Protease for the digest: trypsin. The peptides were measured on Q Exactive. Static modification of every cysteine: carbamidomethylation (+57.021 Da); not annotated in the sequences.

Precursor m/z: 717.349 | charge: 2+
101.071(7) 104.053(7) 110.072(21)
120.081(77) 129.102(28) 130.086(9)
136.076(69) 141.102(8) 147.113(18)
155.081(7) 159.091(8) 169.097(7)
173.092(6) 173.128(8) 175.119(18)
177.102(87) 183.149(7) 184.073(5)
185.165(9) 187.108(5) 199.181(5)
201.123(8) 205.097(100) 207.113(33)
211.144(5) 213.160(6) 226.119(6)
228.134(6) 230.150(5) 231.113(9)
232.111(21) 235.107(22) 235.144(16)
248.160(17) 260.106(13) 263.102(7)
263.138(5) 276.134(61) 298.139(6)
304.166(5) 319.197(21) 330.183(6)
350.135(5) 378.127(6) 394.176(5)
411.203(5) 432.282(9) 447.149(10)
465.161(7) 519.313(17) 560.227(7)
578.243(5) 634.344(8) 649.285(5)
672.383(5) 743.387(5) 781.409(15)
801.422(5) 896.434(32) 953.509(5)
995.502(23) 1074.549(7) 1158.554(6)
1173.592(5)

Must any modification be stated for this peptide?
The answer is no.

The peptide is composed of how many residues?
The peptide is 13 residues long.

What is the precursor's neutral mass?
Computed: 1432.683 Da. Method: (m/z − 1.00728) × 2.

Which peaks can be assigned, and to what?
mz,ion
147.113,y1
248.160,y2
319.197,y3
432.282,y4
519.313,y5
634.344,y6
781.409,y7
896.434,y8
995.502,y9
205.097,b2
276.134,b3
129.102,y1-H2O
130.086,y1-NH3
230.150,y2-H2O
177.102,a2
155.081,int AT-H2O
173.092,int AT
173.128,int SL-CO
201.123,int SL
207.113,int AY-CO
235.107,int AY
235.144,int YV-CO
263.102,int DF
263.138,int YV
350.135,int FDS
378.127,int DFD
465.161,int DFDS
120.081,Imm-F
136.076,Imm-Y

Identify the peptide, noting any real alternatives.
GFAYVDFDSLATK - confident, 99%

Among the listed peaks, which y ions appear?
y1, y2, y3, y4, y5, y6, y7, y8 and y9.